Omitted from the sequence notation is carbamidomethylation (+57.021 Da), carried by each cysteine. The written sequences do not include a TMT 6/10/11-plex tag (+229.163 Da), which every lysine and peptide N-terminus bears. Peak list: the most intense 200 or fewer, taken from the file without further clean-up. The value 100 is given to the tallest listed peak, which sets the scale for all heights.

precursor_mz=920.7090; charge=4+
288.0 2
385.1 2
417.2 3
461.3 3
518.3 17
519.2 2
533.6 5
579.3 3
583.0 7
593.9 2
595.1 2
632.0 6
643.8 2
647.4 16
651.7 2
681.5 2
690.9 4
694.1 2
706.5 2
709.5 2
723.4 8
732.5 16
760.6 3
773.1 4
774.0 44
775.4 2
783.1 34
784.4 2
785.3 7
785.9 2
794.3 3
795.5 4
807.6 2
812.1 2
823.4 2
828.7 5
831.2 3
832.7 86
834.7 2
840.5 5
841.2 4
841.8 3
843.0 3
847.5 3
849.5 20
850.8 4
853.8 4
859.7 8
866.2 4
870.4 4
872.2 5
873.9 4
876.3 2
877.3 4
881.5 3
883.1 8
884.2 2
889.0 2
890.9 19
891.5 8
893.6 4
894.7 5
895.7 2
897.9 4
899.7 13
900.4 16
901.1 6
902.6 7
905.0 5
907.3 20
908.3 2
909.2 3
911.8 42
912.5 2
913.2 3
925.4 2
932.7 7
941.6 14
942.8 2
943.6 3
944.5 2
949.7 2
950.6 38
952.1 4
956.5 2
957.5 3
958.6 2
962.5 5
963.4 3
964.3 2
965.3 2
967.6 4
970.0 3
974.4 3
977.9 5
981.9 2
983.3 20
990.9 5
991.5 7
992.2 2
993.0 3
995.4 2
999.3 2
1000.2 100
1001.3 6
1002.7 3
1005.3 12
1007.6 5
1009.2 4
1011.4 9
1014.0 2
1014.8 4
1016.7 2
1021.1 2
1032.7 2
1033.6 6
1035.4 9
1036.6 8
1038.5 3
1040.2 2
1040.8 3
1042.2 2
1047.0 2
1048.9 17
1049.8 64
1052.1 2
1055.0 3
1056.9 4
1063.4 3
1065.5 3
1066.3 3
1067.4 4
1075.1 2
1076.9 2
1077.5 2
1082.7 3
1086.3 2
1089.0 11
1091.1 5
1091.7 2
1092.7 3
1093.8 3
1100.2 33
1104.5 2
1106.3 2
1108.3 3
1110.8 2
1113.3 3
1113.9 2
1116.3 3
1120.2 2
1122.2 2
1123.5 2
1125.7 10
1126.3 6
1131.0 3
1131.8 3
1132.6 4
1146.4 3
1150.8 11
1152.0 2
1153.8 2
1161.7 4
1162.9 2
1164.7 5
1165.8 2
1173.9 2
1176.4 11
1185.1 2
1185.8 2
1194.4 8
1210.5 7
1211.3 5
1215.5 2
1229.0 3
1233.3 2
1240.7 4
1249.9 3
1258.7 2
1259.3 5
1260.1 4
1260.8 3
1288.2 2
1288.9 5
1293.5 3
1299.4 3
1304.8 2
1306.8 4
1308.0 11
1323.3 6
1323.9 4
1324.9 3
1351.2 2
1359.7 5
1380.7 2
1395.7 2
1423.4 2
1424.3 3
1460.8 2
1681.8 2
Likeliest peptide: YWSQQIEESTTVVTTQSAEVGAAETTLTELR and a sodium ion in place of a proton (+21.982 Da), position not fixed by the fragments (90%)
Taxon: Homo sapiens
Measured neutral mass: 3678.807 Da
Ion assignments:
518.3 → y4
519.2 → y4+i
579.3 → b2
647.4 → b8^2
732.5 → y6
849.5 → y16^2
890.9 → y17-H2O^2 or b13^2
900.4 → y17^2
941.6 → y18-H2O^2 or b14^2
950.6 → y18^2
962.5 → y8
963.4 → y8+i
983.3 → b15-H2O^2
1000.2 → y19^2
1033.6 → y9
1035.4 → b6
1049.8 → y20^2
1100.2 → y21^2
1104.5 → y10
1150.8 → y22^2
1161.7 → y11
1162.9 → y11+i
1164.7 → b7
1165.8 → b7+i
1293.5 → b8
1380.7 → b9
1681.8 → b12

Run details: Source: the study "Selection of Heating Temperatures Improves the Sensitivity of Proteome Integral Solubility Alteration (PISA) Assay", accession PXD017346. Sample species: Homo sapiens. Sample details: material: cell line lysate. Enzyme: trypsin. Acquisition details: instrument Orbitrap Fusion, fragmentation CID. Expect fragment mass errors of up to 0.5 m/z.